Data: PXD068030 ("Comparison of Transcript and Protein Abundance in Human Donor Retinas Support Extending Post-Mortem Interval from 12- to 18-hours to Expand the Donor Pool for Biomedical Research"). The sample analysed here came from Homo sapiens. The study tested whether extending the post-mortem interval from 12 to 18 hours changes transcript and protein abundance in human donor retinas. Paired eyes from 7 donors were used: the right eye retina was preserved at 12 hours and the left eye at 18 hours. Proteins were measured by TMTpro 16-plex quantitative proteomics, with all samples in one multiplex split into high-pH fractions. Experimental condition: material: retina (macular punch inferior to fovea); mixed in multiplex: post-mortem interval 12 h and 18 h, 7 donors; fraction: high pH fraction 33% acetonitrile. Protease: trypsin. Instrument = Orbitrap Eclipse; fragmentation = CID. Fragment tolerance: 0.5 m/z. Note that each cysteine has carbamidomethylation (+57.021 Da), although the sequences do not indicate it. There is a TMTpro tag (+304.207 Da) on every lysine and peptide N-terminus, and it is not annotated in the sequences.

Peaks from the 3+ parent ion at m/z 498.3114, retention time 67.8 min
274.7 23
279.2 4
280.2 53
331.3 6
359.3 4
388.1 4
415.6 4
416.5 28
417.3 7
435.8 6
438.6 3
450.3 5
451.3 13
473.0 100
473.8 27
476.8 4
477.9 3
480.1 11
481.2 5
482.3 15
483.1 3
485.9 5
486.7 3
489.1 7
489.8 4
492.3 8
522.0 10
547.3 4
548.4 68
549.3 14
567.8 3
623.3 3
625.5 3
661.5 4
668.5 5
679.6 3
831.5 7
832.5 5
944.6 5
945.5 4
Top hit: ILEDGLPK, probability 0.80; else DELGIPLK, probability 0.10
Another sequence also explains some of the peaks.
Neutral mass: 1491.912 Da
Identified fragments, taking the likeliest candidate: 473.0 is y6-18^2 or b6^2; 548.4 is y2; 416.5 is b5^2; 274.7 is y2^2; 482.3 is y6^2; 549.3 is y2 M+1; 451.3 is y1; 522.0 is b7^2; 661.5 is y3